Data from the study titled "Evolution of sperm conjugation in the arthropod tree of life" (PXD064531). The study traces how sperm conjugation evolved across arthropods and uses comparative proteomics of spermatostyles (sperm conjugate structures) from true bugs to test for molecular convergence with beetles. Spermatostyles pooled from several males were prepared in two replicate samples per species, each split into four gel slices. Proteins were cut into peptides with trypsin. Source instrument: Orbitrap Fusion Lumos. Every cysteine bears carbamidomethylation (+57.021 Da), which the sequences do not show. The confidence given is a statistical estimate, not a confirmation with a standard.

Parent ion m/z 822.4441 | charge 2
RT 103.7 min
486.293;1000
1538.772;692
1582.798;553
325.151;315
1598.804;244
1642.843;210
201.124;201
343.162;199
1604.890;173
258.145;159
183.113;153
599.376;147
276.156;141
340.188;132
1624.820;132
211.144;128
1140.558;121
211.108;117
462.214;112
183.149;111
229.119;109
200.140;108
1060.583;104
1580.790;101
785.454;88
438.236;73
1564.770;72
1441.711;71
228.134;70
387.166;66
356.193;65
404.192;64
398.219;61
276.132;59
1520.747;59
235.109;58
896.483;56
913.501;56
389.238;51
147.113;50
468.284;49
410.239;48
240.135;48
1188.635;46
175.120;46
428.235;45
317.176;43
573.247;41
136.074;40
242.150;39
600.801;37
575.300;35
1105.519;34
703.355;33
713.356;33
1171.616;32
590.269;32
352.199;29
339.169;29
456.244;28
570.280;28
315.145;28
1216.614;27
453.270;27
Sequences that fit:
#1 EVNLQFQWLPIEK - high, 99%
Modified residues: none | Calculated mass: 1642.8719 Da | Precursor mass error: +1.1 ppm | Precursor neutral mass: 1642.874 Da
What each peak is:
486.293  y4
325.151  b3-H2O
201.124  a2
343.162  b3
258.145  y2-H2O
599.376  y5
276.156  y2
340.188  int PIE
211.144  int LP
211.108  b2-H2O
462.214  int FQW
183.149  int LP-CO
229.119  b2
200.140  int NL-CO
1060.583  y8
785.454  y6
438.236  b4-H2O
228.134  int NL
356.193  int NLQ
404.192  int QFQ
276.132  int QF
896.483  y7-NH3
913.501  y7
389.238  y3
147.113  y1
468.284  y4-H2O
1188.635  y9
242.150  int LQ
575.300  int FQWL
713.356  b6-H2O
1171.616  y9-NH3
590.269  int QFQW
456.244  b4
315.145  int QW
453.270  int LPIE